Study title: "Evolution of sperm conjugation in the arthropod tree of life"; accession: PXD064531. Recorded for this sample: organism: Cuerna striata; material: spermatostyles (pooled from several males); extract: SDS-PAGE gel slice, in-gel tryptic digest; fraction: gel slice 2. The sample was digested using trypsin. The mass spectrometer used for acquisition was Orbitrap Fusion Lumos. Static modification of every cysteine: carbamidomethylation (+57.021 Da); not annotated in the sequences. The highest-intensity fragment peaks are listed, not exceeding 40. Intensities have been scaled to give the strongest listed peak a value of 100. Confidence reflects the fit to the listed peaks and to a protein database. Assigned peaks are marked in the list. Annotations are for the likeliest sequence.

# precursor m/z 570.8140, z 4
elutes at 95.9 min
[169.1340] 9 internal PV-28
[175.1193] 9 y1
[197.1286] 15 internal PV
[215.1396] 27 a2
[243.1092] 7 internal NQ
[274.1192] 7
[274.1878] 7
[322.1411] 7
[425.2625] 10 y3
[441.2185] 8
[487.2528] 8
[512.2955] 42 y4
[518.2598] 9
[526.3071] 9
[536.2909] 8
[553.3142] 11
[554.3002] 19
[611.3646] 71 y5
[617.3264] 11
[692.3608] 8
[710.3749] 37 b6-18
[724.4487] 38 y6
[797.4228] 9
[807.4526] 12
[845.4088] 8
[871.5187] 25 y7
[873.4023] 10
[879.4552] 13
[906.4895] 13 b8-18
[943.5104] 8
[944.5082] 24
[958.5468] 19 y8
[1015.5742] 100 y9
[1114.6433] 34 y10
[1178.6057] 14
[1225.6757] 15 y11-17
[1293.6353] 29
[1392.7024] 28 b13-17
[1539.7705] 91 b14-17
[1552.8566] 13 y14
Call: ELIDKEPVNQVGSFIVSHLR (confident, 99%)
Modifications: none
Formula: C102H166N28O31
Theoretical neutral mass: 2279.2274 Da
Precursor mass error: -0.2 ppm
Precursor neutral mass: 2279.227 Da
Order not shown by the fragments: E1-E6, P7-Q10, H18-L19